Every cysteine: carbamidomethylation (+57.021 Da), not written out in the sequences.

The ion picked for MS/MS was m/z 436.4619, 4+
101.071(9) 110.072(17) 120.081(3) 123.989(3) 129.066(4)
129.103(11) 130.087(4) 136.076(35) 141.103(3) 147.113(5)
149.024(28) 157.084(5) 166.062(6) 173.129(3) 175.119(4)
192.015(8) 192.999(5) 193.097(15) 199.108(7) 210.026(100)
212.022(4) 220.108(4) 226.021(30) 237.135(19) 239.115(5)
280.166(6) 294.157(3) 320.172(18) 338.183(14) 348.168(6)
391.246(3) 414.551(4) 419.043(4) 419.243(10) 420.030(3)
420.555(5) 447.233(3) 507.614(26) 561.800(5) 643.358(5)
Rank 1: QQGEYQTHQPVYHK - 60% or another sequence or form - 40%
What each peak is:
m/z 101.071: a1
m/z 110.072: H immonium
m/z 129.103: y1-H2O
m/z 130.087: y1-NH3
m/z 136.076: Y immonium
m/z 147.113: y1
m/z 239.115: b2-H2O
m/z 447.233: y3
m/z 643.358: y5

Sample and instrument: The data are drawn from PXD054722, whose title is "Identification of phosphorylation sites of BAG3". The sample analysed here came from Homo sapiens. Recorded for this sample: strain: HEK293; material: cells; genotype: BAG3-FLAG + CaMKIIβ(D-S)-Myc overexpression; extract: anti-FLAG immunoprecipitate, BAG3 gel band, trypsin digest. Enzyme used for proteolysis: trypsin. MS instrument: Q Exactive | fragmentation: HCD.